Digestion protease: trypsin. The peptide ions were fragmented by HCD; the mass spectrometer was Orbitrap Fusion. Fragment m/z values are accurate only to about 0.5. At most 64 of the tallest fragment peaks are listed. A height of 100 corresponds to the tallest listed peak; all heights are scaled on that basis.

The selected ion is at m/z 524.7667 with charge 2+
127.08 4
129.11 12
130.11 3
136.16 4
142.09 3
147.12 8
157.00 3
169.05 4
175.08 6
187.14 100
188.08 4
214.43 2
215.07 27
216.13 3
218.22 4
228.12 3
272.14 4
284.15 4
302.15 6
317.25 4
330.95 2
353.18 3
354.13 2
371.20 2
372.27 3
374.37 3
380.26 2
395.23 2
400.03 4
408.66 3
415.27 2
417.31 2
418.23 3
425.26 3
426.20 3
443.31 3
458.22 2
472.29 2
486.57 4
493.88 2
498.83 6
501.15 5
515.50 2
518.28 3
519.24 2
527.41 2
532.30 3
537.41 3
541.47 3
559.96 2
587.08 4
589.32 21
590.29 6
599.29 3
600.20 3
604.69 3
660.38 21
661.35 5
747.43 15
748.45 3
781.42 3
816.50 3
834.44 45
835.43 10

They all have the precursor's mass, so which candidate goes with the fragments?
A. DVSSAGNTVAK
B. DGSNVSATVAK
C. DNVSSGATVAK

Chosen: A (DVSSAGNTVAK). Series b and y, matched ions: 14 for A, 7 for B and 5 for C.

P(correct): 99%
Interpreted peaks: y(1)-H2O = 129.11, y(1) = 147.12, a(2) = 187.14, b(2) = 215.07, y(2) = 218.22, b(3)-H2O = 284.15, b(3) = 302.15, y(3) = 317.25, b(4)-H2O = 371.20, y(4) = 418.23, y(5) = 532.30, y(6) = 589.32, y(6) 13C = 590.29, y(7) = 660.38, y(7) 13C = 661.35, y(8) = 747.43, y(8) 13C = 748.45, y(9)-H2O = 816.50, y(9) = 834.44, y(9) 13C = 835.43